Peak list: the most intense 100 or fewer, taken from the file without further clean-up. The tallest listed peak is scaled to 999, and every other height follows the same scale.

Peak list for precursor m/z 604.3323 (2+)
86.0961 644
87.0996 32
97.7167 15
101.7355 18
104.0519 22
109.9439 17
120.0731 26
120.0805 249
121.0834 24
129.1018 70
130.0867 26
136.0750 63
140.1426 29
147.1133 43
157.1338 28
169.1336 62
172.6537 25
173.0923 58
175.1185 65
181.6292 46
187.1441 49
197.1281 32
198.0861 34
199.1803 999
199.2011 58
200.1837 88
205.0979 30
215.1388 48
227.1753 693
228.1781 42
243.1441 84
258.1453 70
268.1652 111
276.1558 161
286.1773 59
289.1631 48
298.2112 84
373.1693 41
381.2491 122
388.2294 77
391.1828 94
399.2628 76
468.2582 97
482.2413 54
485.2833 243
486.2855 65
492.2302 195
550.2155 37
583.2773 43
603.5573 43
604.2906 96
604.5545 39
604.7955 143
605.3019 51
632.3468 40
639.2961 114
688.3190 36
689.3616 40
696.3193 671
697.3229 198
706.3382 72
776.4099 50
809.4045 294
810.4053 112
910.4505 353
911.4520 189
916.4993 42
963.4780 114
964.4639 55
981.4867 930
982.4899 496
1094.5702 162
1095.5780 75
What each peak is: 147.1133 [y1 +K]; 276.1558 [y2 +E]; 391.1828 [y3 +D]; 492.2302 [y4 +T]; 639.2961 [y5 +F]; 696.3193 [y6 +G]; 809.4045 [y7 +L]; 910.4505 [y8 +T]; 981.4867 [y9 +A]; 1094.5702 [y10 +L]; 227.1753 [b2 +IL]; 298.2112 [b3 +A]; 399.2628 [b4 +T]; 129.1018 [y1-H2O]; 130.0867 [y1-NH3]; 258.1453 [y2-H2O]; 373.1693 [y3-H2O]; 963.4780 [y9-H2O]; 964.4639 [y9-NH3]; 482.2413 [y9-H2O++]; 381.2491 [b4-H2O]; 199.1803 [a2]; 173.0923 [int(AT)]; 187.1441 [int(TL-CO)]; 197.1281 [int(TL-H2O)]; 205.0979 [int(GF)]; 215.1388 [int(TL)]; 268.1652 [int(LAT-H2O)]; 286.1773 [int(LAT)]; 86.0961 [Imm-L/I]; 120.0805 [Imm-F]; 87.0996 [Imm-L/I iso1]; 121.0834 [Imm-F iso1]; 200.1837 [a2 iso1]; 228.1781 [b2 iso1]; 697.3229 [y6 iso1]; 810.4053 [y7 iso1]; 911.4520 [y8 iso1]; 982.4899 [y9 iso1]; 1095.5780 [y10 iso1]
Top candidate: ILATLGFTDEK (confidence 99%)
Modifications: none | Elemental formula: C55H90N12O18 | Precursor error: +0.4 ppm | Explained intensity: 81% | Bond coverage: 10 of 10 | Residues whose order the peaks leave open: none

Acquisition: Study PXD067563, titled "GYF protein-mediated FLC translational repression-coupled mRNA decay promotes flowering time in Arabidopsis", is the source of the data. The sample analysed here came from Arabidopsis thaliana. Sample conditions: material: seedlings; time: 1 week old; genotype: wild type; treatment: GFP-Trap pull-down; extract: GFP-Trap immunoprecipitate, on-bead digest. Enzyme: trypsin. Acquisition: HCD on Orbitrap Eclipse.